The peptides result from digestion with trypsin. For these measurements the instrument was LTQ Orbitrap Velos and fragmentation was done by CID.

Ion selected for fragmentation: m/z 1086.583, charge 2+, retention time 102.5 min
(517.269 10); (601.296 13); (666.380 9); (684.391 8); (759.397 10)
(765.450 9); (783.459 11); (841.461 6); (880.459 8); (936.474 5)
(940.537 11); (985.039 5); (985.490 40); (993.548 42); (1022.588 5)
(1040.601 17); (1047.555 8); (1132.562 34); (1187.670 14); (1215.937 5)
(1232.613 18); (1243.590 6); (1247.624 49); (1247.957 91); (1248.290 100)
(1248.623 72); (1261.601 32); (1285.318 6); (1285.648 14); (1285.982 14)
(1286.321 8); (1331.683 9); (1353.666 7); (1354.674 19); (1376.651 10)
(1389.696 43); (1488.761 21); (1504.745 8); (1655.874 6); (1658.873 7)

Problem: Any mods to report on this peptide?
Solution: No modification to report.

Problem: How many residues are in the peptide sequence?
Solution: Residue count: 20.

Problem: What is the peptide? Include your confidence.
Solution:
#1 ADLLTGLVKEFPELEGEVGR | very strong, 99%

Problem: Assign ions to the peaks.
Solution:
mz,ion
517.269,y5
759.397,y7
985.490,y9
1132.562,y10
1261.601,y11
1389.696,y12
1488.761,y13
1658.873,y15
880.459,y16++
993.548,y18++
684.391,b7
783.459,b8
1040.601,b10
1187.670,b11
1655.874,b15
1243.590,y11-H2O
985.039,y18-NH3++
666.380,b7-H2O
765.450,b8-H2O
1022.588,b10-H2O